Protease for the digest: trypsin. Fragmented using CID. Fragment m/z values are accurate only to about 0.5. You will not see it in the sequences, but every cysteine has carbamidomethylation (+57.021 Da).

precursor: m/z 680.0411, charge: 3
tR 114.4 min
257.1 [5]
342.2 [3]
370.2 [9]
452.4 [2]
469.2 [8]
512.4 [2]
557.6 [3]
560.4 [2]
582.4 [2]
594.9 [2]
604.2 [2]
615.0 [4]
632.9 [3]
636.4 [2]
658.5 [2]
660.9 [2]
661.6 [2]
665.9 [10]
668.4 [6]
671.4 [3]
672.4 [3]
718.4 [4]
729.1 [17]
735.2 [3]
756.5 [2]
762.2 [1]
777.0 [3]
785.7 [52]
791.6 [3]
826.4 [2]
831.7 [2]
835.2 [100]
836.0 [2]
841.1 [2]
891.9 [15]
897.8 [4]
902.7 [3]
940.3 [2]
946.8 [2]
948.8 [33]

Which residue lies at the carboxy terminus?
Residue: lysine (K).

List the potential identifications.
(+43.01)-VNIVIIDDHQLFREGVK - fairly confident, 85%

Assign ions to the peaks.
257.1 b2, 342.2 a3, 370.2 b3, 469.2 b4, 615.0 y10 2+, 672.4 y11 2+, 718.4 y6-NH3, 729.1 y12 2+, 735.2 y6, 785.7 y13 2+, 835.2 y14 2+, 891.9 y15 2+, 948.8 y16 2+

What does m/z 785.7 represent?
The annotation at m/z 785.7 is y13 2+, which stands for the last 13 residues (IIDDHQLFREGVK), charge 2+.